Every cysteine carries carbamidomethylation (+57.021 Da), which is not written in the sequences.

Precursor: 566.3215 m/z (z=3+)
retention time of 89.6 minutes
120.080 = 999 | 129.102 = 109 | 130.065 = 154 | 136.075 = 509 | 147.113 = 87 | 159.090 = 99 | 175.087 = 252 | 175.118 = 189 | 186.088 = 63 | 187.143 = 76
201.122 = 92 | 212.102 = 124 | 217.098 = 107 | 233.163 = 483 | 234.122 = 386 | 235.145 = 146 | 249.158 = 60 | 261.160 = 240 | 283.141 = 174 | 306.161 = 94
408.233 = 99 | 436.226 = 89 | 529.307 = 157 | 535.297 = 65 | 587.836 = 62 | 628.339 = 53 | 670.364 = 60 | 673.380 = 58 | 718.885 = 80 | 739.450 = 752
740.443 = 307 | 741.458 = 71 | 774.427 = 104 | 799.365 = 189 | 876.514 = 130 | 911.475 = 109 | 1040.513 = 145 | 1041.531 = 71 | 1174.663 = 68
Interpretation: FLYVGGALHPLPSGLR
Reliability: probable
Calculated monoisotopic mass: 1695.9461 Da | Backbone bonds with an ion: 5 of 15 | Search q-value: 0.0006 | Protein: Amine oxidase (Ppox, D3ZVN7) | Organism: Rattus norvegicus | Residues the ladder does not order: F1-L2, Y3-V4, G5-H9, P10-L11, P12-L15
Marked peaks: [(175.12, "y1"), (529.31, "y5"), (739.45, "y7"), (1174.66, "y12"), (587.84, "y12 2+"), (261.16, "b2"), (233.16, "a2"), (186.09, "int(GGA)"), (120.08, "imm. F"), (136.08, "imm. Y")]

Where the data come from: The origin of the sample is Rattus norvegicus. The protease here was trypsin. The instrument in this experiment was Q Exactive.